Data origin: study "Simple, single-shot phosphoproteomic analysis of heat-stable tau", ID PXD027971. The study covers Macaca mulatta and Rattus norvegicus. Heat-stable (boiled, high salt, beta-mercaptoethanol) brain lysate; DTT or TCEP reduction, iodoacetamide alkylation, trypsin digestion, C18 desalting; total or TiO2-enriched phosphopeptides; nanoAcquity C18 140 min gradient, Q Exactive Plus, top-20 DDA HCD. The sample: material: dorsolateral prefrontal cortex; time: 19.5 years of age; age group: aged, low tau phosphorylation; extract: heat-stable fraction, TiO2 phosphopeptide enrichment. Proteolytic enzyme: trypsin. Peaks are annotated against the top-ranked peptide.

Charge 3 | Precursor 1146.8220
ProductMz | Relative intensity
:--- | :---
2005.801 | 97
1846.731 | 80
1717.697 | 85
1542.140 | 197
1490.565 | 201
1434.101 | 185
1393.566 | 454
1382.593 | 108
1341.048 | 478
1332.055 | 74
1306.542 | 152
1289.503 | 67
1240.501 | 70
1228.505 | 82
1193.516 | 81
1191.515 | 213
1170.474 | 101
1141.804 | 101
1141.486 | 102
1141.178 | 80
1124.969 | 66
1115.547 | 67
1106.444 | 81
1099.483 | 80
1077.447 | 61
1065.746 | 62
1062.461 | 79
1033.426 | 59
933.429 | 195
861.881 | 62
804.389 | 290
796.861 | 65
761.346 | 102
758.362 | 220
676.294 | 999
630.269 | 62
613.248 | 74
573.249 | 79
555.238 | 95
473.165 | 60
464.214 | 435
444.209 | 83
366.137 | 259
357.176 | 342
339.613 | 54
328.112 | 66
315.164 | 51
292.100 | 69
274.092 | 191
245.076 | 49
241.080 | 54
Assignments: 464.214 y4+ | 676.294 y6+ +PD | 804.389 y7+ +K | 933.429 y8+ +E | 1062.461 y9+ +E | 1191.515 y10+ +E | 1306.542 y11+ +D | 1393.566 y12+ +S | 761.346 y13++ +K | 796.861 y14++ +A | 1077.447 y19++ | 1170.474 y21++ +EG | 1341.048 y24++ +PED | 357.176 b3+ +NLE | 444.209 b4+ +S | 573.249 b5+ +E | 630.269 b6+ +G | 758.362 b7+ +K | 1099.483 b10+ +PED | 1717.697 b16+ | 1846.731 b17+ +E | 315.164 y3-H2O+ | 1289.503 y11-NH3+ | 1332.055 y24-H2O++ | 555.238 b5-H2O+ | 613.248 b6-NH3+ | 245.076 internal ED | 473.165 internal PDME
Top candidate: NLESEGKPEDEGSTEDEAKSDEEEKPDMEGK
Assignment confidence: very high, 99%
Not ruled out: none
Calculated monoisotopic mass: 3437.4424 Da
Share of listed intensity explained: 68%
Protein's organism: Macaca mulatta
Neutral mass: 3437.444 Da
Order taken from the database: N1-E3, P8-D10, E11-G12, S13-D16, P26-D27, M28-K31